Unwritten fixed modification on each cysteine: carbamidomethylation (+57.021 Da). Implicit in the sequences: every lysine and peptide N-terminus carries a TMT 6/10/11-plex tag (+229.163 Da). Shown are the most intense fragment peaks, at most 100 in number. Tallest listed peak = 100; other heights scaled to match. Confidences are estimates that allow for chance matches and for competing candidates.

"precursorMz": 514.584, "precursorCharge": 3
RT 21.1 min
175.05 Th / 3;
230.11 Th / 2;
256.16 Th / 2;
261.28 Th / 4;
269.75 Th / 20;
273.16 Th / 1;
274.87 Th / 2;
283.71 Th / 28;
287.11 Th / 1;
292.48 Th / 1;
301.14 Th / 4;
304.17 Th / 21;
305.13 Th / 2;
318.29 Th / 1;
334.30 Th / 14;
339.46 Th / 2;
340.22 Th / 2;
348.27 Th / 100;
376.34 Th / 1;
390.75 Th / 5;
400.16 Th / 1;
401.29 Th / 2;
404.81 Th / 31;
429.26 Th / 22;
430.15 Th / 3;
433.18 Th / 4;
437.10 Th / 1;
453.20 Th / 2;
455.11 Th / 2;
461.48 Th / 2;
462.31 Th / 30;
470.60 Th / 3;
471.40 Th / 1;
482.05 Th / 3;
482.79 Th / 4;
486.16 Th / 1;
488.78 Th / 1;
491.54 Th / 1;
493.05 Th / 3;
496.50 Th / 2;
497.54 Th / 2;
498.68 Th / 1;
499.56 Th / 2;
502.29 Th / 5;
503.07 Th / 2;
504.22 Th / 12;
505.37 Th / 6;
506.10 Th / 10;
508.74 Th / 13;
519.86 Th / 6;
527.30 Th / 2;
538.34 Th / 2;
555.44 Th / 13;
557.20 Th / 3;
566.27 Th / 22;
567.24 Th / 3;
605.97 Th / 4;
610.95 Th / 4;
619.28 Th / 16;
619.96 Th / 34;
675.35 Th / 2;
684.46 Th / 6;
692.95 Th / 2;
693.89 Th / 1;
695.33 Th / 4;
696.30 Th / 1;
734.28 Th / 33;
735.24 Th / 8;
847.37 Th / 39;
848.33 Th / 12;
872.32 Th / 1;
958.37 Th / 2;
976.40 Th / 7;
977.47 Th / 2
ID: AQHELDDAEER
Confidence: 99%
Chemical formula: C60[13C]4H101N18[15N]O25
Cleavages seen: 9 of 10
Taxon: Mus musculus
Order not fixed by the main ion series: A1-Q2
Fragment matches:
175.05	y1
283.71	b3 2+
304.17	y2
348.27	b4 2+
404.81	b5 2+
429.26	b2
430.15	b2 iso1
433.18	y3
453.20	b6-H2O 2+
462.31	b6 2+
504.22	y4
505.37	y4 iso1
508.74	parent-H2O 3+
519.86	b7 2+
538.34	a3
555.44	b8 2+
557.20	y9 2+
566.27	b3
567.24	b3 iso1
619.28	y5
619.96	b9 2+
684.46	b10 2+
695.33	b4
696.30	b4 iso1
734.28	y6
735.24	y6 iso1
847.37	y7
848.33	y7 iso1
976.40	y8
977.47	y8 iso1

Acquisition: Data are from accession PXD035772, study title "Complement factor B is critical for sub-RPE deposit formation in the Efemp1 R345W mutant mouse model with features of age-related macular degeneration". Origin (species): Mus musculus. The digesting enzyme was trypsin. The peptide ions were fragmented by CID; the mass spectrometer was Orbitrap Fusion Lumos. Fragment masses are of low resolution, good to about 0.5 m/z.